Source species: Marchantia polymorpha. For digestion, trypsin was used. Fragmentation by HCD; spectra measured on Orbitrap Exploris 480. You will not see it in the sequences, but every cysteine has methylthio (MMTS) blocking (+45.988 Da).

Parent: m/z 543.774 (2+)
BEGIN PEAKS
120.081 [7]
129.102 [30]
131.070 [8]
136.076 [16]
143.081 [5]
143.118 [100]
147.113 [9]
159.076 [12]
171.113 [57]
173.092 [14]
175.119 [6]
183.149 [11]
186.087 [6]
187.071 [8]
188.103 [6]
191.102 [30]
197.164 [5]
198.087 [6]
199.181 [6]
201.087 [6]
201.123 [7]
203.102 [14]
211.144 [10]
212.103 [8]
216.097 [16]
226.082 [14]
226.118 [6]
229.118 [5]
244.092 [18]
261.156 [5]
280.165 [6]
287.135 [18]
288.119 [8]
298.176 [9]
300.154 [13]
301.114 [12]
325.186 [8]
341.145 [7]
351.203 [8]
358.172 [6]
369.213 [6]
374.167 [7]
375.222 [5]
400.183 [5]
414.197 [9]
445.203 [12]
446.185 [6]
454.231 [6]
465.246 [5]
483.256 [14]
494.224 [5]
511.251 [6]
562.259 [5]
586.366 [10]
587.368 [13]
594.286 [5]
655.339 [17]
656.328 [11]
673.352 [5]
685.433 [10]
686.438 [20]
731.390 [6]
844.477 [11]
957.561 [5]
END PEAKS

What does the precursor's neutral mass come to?
1085.533 Da [(m/z − 1.00728) × 2].

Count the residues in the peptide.
The peptide has 11 residues.

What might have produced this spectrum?
- AVENPLSANTA, probability 0.99

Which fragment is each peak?
a2 = 143.118, int. SA = 159.076, b2 = 171.113, y2-H2O = 173.092, int. PL-CO = 183.149, int. AN = 186.087, int. NT-CO = 188.103, y2 = 191.102, int. NT-H2O = 198.087, int. LS = 201.123, int. PL = 211.144, int. NP = 212.103, int. NT = 216.097, int. EN-H2O = 226.082, int. VE = 229.118, int. EN = 244.092, int. PLS-H2O = 280.165, y3-H2O = 287.135, y3-NH3 = 288.119, int. PLS = 298.176, b3 = 300.154, int. NPL = 325.186, int. ENP = 341.145, y4-H2O = 358.172, int. PLSA = 369.213, int. SANT = 374.167, b4 = 414.197, y5-H2O = 445.203, y5-NH3 = 446.185, int. ENPL = 454.231, a5 = 483.256, b5-NH3 = 494.224, b5 = 511.251, y7-H2O = 655.339, y7-NH3 = 656.328, y7 = 673.352

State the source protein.
Uncharacterized protein (AXG93_163s1270, A0A176VCA7), residues 1264 to 1274.